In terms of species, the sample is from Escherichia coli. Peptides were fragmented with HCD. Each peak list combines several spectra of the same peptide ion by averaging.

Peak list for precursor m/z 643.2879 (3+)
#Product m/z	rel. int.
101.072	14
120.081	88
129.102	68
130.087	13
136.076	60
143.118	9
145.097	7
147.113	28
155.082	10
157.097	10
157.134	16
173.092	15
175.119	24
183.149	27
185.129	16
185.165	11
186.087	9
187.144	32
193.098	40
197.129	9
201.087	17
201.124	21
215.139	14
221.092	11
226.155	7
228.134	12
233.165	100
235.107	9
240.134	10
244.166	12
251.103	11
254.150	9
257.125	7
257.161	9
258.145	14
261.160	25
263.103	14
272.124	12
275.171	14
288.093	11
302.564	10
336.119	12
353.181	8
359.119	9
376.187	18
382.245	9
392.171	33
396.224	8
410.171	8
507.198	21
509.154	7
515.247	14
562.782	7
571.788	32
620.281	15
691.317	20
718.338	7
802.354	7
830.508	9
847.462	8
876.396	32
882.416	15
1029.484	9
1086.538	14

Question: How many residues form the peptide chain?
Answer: 17 residues in total.

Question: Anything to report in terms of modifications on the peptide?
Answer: Yes, list carbamidomethylation on C16.

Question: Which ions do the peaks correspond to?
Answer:
mz,ion
101.072,Q immonium
136.076,Y immonium
175.119,y1
193.098,a2
221.092,b2
257.125,int(GQA)
336.119,b3
392.171,y3
396.224,int(PIGQ)
507.198,y4
509.154,int(DYDD)
620.281,y5
691.317,y6
802.354,y7-NH3
876.396,y8
1086.538,y10

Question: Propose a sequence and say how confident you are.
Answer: GYDYDDIPIGQAIDGC[Carbamidomethyl]R (0.99)

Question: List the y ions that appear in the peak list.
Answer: y1, y3, y4, y5, y6, y8 and y10.

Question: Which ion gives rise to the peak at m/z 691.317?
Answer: The ion at m/z 691.317 is y6, corresponding to the last 6 residues (AIDGCR), charge 1+.